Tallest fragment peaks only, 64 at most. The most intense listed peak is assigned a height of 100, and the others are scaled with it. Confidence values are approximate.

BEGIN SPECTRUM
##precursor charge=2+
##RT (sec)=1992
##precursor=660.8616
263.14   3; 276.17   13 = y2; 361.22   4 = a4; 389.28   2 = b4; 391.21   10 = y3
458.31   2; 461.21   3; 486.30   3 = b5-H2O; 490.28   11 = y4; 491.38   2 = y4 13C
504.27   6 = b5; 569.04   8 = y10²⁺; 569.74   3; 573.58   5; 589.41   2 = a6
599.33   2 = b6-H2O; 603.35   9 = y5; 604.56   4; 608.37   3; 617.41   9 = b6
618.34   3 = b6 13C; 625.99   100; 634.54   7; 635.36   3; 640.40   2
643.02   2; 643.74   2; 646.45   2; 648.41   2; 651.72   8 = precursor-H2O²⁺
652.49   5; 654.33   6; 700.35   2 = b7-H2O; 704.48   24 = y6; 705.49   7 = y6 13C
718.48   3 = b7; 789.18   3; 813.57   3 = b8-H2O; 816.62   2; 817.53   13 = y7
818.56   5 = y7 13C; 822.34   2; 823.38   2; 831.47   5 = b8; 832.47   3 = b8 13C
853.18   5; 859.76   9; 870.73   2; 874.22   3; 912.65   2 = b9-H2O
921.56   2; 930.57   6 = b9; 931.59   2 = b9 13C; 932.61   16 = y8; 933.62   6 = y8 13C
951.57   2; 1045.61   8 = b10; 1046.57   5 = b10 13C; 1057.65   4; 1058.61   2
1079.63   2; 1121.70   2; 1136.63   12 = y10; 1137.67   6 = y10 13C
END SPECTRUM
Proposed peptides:
#1 LAGFDITLVDTR (99%)
Modified residues: none | Theoretical neutral mass: 1319.7085 Da | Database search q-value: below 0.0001 | Neutral mass: 1319.709 Da | Stretches of unproven order: L1-A2, G3-F4, T11-R12

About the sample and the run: In terms of species, the sample is from Eubacterium limosum. Digestion was done with trypsin. The mass spectrometer was Orbitrap Fusion. Fragments were measured at unit resolution, so match them within 0.5 m/z.